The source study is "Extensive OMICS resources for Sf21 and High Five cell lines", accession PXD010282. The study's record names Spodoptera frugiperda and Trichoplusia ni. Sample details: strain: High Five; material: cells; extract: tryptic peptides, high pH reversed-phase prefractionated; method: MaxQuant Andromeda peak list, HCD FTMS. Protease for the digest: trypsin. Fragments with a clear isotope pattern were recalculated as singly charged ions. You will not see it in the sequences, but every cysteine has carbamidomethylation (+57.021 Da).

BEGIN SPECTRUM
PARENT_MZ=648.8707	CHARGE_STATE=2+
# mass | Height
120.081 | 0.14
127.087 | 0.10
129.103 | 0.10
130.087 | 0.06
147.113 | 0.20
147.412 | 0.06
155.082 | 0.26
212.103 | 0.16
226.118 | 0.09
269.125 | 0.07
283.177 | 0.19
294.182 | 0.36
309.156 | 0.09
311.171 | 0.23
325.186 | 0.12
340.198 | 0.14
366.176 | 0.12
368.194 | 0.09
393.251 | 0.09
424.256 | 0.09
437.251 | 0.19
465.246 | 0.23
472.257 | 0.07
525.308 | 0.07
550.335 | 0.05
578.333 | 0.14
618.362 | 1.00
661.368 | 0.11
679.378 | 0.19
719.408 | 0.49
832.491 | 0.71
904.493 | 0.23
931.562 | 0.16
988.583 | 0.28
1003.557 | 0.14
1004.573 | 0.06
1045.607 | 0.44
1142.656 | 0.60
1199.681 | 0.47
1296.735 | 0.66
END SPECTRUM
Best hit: PGPGGVLTPGAVFK (99%)
Modifications: none | Calculated monoisotopic mass: 1295.7238 Da | Precursor mass error: +2.4 ppm | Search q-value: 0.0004 | Observed mass: 1295.727 Da | Residues whose order the peaks leave open: P9-A11
Annotated peaks: 147.113 [y1] | 294.182 [y2] | 393.251 [y3] | 618.362 [y6] | 719.408 [y7] | 832.491 [y8] | 931.562 [y9] | 988.583 [y10] | 1045.607 [y11] | 1142.656 [y12] | 1199.681 [y13] | 155.082 [b2] | 309.156 [b4] | 366.176 [b5] | 465.246 [b6] | 578.333 [b7] | 679.378 [b8] | 904.493 [b11] | 1003.557 [b12] | 129.103 [y1-18] | 130.087 [y1-17] | 661.368 [b8-18] | 127.087 [a2] | 437.251 [a6] | 550.335 [a7] | 1296.735 [precursor] | 212.103 [int. GPG] | 226.118 [int. PGA] | 269.125 [int. GPGG] | 311.171 [int. PGGV] | 325.186 [int. PGAV] | 424.256 [int. PGGVL] | 472.257 [int. PGAVF] | 120.081 [F immonium]